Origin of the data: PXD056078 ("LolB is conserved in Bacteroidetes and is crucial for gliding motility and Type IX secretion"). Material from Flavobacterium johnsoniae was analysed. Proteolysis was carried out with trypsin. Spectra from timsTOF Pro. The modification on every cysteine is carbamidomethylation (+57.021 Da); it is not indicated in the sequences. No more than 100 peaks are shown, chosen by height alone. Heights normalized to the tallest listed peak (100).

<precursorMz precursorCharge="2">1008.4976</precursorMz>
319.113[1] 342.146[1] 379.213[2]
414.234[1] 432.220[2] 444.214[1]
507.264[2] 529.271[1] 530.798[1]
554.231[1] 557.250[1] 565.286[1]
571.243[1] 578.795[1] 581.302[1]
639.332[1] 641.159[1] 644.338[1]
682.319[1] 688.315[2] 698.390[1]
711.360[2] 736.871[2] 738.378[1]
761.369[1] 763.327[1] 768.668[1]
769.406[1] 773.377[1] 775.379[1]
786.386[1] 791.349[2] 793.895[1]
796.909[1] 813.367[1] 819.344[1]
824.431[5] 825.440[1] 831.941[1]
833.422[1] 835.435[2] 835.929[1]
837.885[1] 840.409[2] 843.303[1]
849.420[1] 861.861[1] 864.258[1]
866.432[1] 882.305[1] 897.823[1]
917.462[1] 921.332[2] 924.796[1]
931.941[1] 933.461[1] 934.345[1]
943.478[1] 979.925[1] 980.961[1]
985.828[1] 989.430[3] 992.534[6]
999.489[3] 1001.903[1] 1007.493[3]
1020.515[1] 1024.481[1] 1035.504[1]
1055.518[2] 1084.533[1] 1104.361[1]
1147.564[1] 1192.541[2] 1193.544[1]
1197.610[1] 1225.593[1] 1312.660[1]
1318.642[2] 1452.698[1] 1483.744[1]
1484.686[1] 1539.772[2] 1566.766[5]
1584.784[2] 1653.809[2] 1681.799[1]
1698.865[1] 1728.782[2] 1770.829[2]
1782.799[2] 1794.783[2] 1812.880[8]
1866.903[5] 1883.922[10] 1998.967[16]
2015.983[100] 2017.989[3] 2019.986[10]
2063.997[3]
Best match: IQHAGGFISVNTSGNTIDAN
P(correct): 99%
Alternative assignments: -
Mods: none
Chemical formula: C85H134N26O31
Monoisotopic mass: 2014.9708 Da
Share of listed intensity explained: 60%
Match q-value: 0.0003
Neutral mass: 2014.981 Da
Order not fixed by the main ion series: I1-H3, S9-T12, G14-N15
Peak annotations: 379.213 b3, 414.234 internal-ISVN, 507.264 b5, 711.360 b7, 791.349 y8, 824.431 b8, 825.440 b8 iso1, 849.420 b17²⁺, 933.461 b19-H2O²⁺, 989.430 y10-NH3, 992.534 b10-H2O, 999.489 p-H2O²⁺, 1192.541 y12, 1193.544 y12 iso1, 1312.660 b13, 1452.698 y14, 1483.744 b15, 1566.766 y16, 1584.784 b16, 1812.880 b18, 1866.903 b19-NH3, 1883.922 b19, 2015.983 p